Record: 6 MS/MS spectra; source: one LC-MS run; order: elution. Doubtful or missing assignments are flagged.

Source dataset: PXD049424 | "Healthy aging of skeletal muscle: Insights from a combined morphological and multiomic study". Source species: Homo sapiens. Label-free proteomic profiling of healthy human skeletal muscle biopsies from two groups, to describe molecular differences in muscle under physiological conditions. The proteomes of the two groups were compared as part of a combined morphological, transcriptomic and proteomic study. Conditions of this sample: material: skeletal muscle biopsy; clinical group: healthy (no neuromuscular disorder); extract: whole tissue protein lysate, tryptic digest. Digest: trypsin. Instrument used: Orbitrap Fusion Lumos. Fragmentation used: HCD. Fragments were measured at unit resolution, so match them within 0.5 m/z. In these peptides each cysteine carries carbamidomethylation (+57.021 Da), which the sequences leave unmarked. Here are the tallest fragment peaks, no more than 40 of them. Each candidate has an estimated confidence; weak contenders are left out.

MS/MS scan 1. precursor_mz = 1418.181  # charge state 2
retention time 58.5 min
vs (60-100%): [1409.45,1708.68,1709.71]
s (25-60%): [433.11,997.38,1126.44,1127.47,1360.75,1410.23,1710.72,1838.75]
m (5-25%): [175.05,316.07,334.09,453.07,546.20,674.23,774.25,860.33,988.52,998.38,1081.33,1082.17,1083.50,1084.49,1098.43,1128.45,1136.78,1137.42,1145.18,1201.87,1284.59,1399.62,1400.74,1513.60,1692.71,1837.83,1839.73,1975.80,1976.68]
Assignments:
175.05: y1 +R
774.25: y6
1083.50: y9 +PVI
1284.59: y12 +GGS
1399.62: y13 +N(deam)
1513.60: y14 +N
1709.71: y16 +PV
1838.75: y17 +E
1975.80: y18 +H
988.52: y18^2
1081.33: y19^2 +W
1360.75: y24^2
334.09: b3 +DSM
433.11: b4 +V
546.20: b5 +I
674.23: b6 +Q
860.33: b7 +W
997.38: b8 +H
1126.44: b9 +E
1692.71: y16-NH3
316.07: b3-H2O
1098.43: a9
1409.45: prec-H2O^2
998.38: b8 M+1
1084.49: y9 M+1
1127.47: b9 M+1
1400.74: y13 M+1
1710.72: y16 M+1
1839.73: y17 M+1
1976.68: y18 M+1
Best candidate: DSMVIQWHEPVNN(deam)GGSPVIGYHLER
Match confidence: 95%
Modified residues: deamidation on N13
Theoretical neutral mass: 2834.3446 Da
Matched intensity: 77%
Species: Homo sapiens
Measured neutral mass: 2834.347 Da

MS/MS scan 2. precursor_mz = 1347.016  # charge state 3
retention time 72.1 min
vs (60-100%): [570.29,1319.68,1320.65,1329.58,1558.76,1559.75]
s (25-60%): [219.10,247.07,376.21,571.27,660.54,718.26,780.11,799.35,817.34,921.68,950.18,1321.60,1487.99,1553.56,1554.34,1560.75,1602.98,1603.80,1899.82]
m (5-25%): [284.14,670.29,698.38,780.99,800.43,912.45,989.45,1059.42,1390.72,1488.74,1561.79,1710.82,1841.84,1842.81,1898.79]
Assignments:
570.29: y5
698.38: y6 +K
799.35: y7 +T
912.45: y8 +I
1059.42: y9 +F
1319.68: y11 +PY
660.54: y11^2
1390.72: y12 +A
1558.76: y14 +PA
780.11: y14^2
1841.84: y17 +PGE
921.68: y17^2
1898.79: y18 +G
950.18: y18^2
1329.58: y25^2
1487.99: y28^2 +TDT
1553.56: y29^2 +M
1602.98: y30^2 +V
247.07: b2 +FV
376.21: b3 +E
219.10: a2
571.27: y5 M+1
800.43: y7 M+1
1320.65: y11 M+1
1559.75: y14 M+1
1842.81: y17 M+1
Best candidate: FVESRDVVMTDTSLTEEQAGPGEPAAPYFITKPVVQK isolated at M+2
Match confidence: 90%
Modified residues: none
Theoretical neutral mass: 4036.0139 Da
Matched intensity: 75%
Species: Homo sapiens
Measured neutral mass: 4038.026 Da (M+2 peak)

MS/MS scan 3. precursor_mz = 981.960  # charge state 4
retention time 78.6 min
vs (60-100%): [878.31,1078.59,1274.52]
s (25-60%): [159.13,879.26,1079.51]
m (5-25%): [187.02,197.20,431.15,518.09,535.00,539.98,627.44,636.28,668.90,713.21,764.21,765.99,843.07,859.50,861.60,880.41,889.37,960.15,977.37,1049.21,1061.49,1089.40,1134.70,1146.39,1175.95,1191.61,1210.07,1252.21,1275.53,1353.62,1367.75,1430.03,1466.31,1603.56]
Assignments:
636.28: y6
764.21: y7 +Q
878.31: y8 +N
977.37: y9 +V
1078.59: y10 +T
539.98: y10^2
1191.61: y11 +I
431.15: b4
518.09: b5 +S
1089.40: b12
1146.39: b21^2
1210.07: b23^2 +AG
1274.52: b24^2 +E
1367.75: b25^2 +W
1061.49: y10-NH3 or a12
159.13: Imm-W
879.26: y8 M+1
1079.51: y10 M+1
Best candidate: APVYSGSSPVSGYFVDFR(cit)EEDAGEWITVNQTTTASR
Match confidence: 35%
Competing matches: anything else, probability 65%
Measured neutral mass: 3923.811 Da

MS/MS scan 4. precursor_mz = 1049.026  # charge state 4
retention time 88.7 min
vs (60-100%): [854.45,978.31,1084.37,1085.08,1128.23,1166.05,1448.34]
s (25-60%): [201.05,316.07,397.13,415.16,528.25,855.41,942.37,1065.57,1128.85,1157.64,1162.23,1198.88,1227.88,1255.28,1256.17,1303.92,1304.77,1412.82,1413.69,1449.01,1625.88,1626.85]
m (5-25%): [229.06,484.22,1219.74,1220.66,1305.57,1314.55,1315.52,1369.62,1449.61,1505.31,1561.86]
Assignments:
854.45: y8
1314.55: y12
1162.23: y20^2
1219.74: y21^2 +D
1255.28: y22^2 +A
1304.77: y23^2 +V
1369.62: y24^2 +E
1412.82: y25^2 +S
1448.34: y26^2 +A
1561.86: y28^2 +NI
1065.57: y29^3 +A
1625.88: y30^2 +G
1084.37: y30^3
1128.23: y31^3 +M
1166.05: y32^3 +L
1198.88: y33^3 +V
1227.88: y34^3 +S
1303.92: y36^3 +PM
1128.85: b22-H2O^2
484.22: y4-NH3 or a5
942.37: b9 or y25^3
855.41: y8 M+1
1315.52: y12 M+1
Best candidate: LGIPMSVLMGANIASEVADEKFCETTIGCKDPAQGQLLK isolated at M+1
Match confidence: 85%
Competing matches: anything else, probability 15%
Modified residues: only the fixed ones
Theoretical neutral mass: 4191.0724 Da
Matched intensity: 61%
Species: Homo sapiens
Measured neutral mass: 4192.075 Da (M+1 peak)

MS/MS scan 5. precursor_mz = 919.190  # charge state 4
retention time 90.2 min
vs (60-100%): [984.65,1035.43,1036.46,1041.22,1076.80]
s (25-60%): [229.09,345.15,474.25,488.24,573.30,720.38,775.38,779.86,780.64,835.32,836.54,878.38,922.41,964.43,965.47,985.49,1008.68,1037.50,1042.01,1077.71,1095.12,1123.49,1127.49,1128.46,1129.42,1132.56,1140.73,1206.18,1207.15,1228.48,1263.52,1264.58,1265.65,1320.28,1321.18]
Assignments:
345.15: y3 +GLR
474.25: y4 +E
573.30: y5 +V
720.38: y6 +F
835.32: y7 +D
964.43: y8 +E
1127.49: y9 +Y
1228.48: y10 +T
984.65: y17^2
1041.22: y18^2 +I
1076.80: y19^2 +A
1140.73: y20^2 +Q
1206.18: y21^2 +M
1320.28: y23^2 +PM
775.38: b6
922.41: b7 +F
1035.43: b8 +L
1132.56: b9 +P
1263.52: b10 +M
965.47: y8 M+1
1128.46: y9 M+1
1264.58: b10 M+1
Best candidate: KIEFEQFLPMMQAISNNKD(-h2o)QATYEDFVEGLR
Match confidence: 60%
Competing matches: KIEFEQFLPMMQAIS(-h2o)NNKDQATYEDFVEGLR, probability 20%; KIEFEQFLPMMQAISNNKDQAT(-h2o)YEDFVEGLR, probability 5%; anything else, probability 15%
These differ only in where the modification sits.
Species: Homo sapiens
Measured neutral mass: 3672.731 Da

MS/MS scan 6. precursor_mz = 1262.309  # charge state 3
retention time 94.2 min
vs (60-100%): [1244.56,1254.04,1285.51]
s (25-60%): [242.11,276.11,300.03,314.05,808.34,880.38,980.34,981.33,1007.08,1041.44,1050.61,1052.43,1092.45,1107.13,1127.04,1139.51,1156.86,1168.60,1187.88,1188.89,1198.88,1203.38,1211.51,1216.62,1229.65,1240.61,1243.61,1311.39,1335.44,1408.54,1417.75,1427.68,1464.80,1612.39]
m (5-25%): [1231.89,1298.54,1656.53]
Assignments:
1139.51: y10
1007.08: y19^2
1050.61: y20^2 +S
1107.13: y21^2 +L
1285.51: y25^2
1408.54: y27^2 +FV
1464.80: y28^2 +L
1243.61: y36^3
242.11: b3 +GLA
1216.62: b12
1244.56: b25^2
1041.44: y20-H2O^2
Best candidate: GLAADQTEALFVGDAILSVN(deam)GEDLSSATHDEAVQVLK
Match confidence: 20%
Competing matches: GLAADQTEALFVGDAILSVNGEDLSSATHDEAVQ(deam)VLK, probability 10%; anything else, probability 70%
These differ only in where the modification sits.
Measured neutral mass: 3783.905 Da